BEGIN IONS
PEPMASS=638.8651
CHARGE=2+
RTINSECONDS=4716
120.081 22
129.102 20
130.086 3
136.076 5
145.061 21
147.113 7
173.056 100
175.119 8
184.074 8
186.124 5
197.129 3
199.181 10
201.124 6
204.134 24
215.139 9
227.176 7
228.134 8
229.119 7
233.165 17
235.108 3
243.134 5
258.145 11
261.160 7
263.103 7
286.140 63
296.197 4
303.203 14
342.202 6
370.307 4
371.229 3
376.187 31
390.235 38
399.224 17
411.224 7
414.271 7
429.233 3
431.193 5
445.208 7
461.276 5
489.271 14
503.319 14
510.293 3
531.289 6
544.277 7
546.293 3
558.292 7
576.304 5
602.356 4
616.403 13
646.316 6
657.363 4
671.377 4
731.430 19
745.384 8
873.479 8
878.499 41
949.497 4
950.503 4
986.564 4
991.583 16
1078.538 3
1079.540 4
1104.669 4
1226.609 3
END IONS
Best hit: [+43.0058]-EIIFDLLSVGK
Confidence: 0.99
Runners-up: none found
PTMs: carbamylation on the N-terminus
Molecular formula: C59H97N13O18
Theoretical neutral mass: 1275.7075 Da
Bonds covered: 10 of 10
From protein: Protein furry homolog-like (FRYL, O94915)
Organism: Homo sapiens
Stretches of unproven order: none
Explained peaks:
mz,ion
120.08,immonium F
129.10,y(1)-H2O
130.09,y(1)-NH3
145.06,a(1)
147.11,y(1)
173.06,b(1)
186.12,y(2)-H2O
199.18,internal II-CO
201.12,internal LS
204.13,y(2)
227.18,internal II
229.12,internal DL
233.17,internal IF-CO
235.11,internal FD-CO
258.15,a(2)
261.16,internal IF
263.10,internal FD
286.14,b(2)
303.20,y(3)
342.20,internal DLL
371.23,a(3)
376.19,internal IFD
390.24,y(4)
399.22,b(3)
429.23,internal DLLS
489.27,internal IIFD
503.32,y(5)
546.29,b(4)
616.40,y(6)
731.43,y(7)
878.50,y(8)
991.58,y(9)
1104.67,y(10)

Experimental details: Sample: Homo sapiens. Recorded for this sample: clinical group: histologically normal; time: adult; material: natural killer cells; extract: basic reversed-phase peptide fractionation; method: basic reversed-phase fractionation, LTQ Orbitrap Elite; fraction: 12. Digestion enzyme: trypsin. Fragmentation used: HCD.